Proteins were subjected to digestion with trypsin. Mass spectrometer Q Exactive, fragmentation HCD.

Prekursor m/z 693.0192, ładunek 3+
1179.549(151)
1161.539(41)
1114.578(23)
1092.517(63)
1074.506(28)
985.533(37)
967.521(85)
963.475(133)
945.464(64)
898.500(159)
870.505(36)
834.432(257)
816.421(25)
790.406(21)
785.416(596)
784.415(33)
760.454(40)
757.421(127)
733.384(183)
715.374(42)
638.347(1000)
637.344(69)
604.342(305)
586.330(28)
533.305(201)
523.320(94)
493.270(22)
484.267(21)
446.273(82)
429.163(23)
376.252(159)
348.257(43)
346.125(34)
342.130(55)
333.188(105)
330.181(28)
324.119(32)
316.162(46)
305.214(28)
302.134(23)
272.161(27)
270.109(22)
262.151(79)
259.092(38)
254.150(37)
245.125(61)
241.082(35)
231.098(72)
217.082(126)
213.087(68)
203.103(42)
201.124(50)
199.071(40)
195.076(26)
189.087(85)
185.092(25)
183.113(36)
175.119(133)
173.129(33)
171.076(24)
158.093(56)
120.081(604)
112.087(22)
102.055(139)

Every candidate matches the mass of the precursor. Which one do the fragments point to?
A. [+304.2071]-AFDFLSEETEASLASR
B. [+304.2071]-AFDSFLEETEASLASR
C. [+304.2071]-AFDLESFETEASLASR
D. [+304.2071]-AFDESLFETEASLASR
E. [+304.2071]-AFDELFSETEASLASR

A, which is [+304.2071]-AFDFLSEETEASLASR. Match counts for b and y ions: 18 for A, 15 for B, 14 for C, 14 for D and 13 for E.

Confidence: 99%
Assignments: E immonium (102.055), R-NH3 immonium (112.087), F immonium (120.081), y1-NH3+ (158.093), int(LS-CO) (173.129), y1+ (175.119), int(LS-H2O) (183.113), int(SE-CO) (189.087), int(SE-H2O) (199.071), int(LS) (201.124), int(ET-CO) (203.103), int(ET-H2O) (213.087), int(SE) (217.082), int(ET) (231.098), int(EE-H2O) (241.082), y2-NH3+ (245.125), int(ASL-H2O) (254.150), int(EE) (259.092), y2+ (262.151), int(ASL) (272.161), int(TEA) (302.134), tag ion (305.214), y3-NH3+ (316.162), y3+ (333.188), int(SEE) (346.125), a1+ (348.257), b1+ (376.252), y4+ (446.273), b2+ (523.320), y5+ (533.305), y6-H2O+ (586.330), y6+ (604.342), b3+ (638.347), y7-H2O+ (715.374), y7+ (733.384), a4+ (757.421), b4+ (785.416), y8-H2O+ (816.421), y8+ (834.432), a5+ (870.505), b5+ (898.500), y9-H2O+ (945.464), y9+ (963.475), b6-H2O+ (967.521), b6+ (985.533), y10-H2O+ (1074.506), y10+ (1092.517), b7+ (1114.578), y11-H2O+ (1161.539), y11+ (1179.549)